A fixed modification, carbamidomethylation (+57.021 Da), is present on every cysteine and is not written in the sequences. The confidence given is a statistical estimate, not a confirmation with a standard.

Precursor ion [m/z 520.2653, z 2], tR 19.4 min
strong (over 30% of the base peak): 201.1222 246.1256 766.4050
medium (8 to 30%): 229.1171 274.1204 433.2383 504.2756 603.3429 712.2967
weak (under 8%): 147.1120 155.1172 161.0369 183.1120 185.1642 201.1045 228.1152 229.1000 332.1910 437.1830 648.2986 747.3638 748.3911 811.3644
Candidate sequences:
#1 CIYVATGQK [0.99]
Mods: only the fixed ones; Theoretical neutral mass: 1038.5168 Da; Bond coverage: 6 of 8; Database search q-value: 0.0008
Ion assignments: 147.1120 -> y1, 246.1256 -> a2, 274.1204 -> b2, 332.1910 -> y3, 433.2383 -> y4, 437.1830 -> b3, 504.2756 -> y5, 603.3429 -> y6, 748.3911 -> y7-H2O, 766.4050 -> y7

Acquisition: Ancient dental calculus from individuals of the western Eurasian steppe, from the Eneolithic to the Late Bronze Age, was analysed by shotgun palaeoproteomics. The aim was to detect dietary milk proteins and their animal source, and to test whether dairying began at the start of the Early Bronze Age. Each run is one individual's calculus extract. Conditions of this sample: organism: Homo sapiens; material: dental calculus (ancient). Digestion protease: trypsin. The data come from Q Exactive HF.